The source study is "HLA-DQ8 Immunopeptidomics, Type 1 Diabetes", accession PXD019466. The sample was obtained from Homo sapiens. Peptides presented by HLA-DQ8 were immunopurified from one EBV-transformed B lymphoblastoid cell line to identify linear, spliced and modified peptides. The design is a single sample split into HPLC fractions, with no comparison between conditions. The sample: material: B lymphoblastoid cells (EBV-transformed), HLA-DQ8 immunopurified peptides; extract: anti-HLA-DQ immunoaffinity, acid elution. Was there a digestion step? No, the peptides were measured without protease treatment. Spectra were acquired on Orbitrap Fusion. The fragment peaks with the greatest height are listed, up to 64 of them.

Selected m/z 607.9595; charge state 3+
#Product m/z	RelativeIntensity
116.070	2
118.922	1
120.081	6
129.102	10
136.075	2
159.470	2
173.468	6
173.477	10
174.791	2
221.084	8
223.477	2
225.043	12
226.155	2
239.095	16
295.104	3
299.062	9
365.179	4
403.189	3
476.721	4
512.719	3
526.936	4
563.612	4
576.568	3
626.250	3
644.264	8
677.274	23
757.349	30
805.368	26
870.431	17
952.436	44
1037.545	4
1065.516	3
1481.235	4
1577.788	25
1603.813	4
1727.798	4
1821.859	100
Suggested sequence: EDQRDLIFKEREED (highly likely, 90%)
Mods: none; Molecular formula: C76H120N22O30; Bonds covered: 6 of 13
Peak identities:
precursor	1821.859
y7	952.436
b6	757.349
y6	805.368
y12	1577.788
y5	677.274
b7	870.431
b5	644.264
immonium F	120.081
y7 2+	476.721
y8	1065.516
y6 2+	403.189
b5-H2O	626.250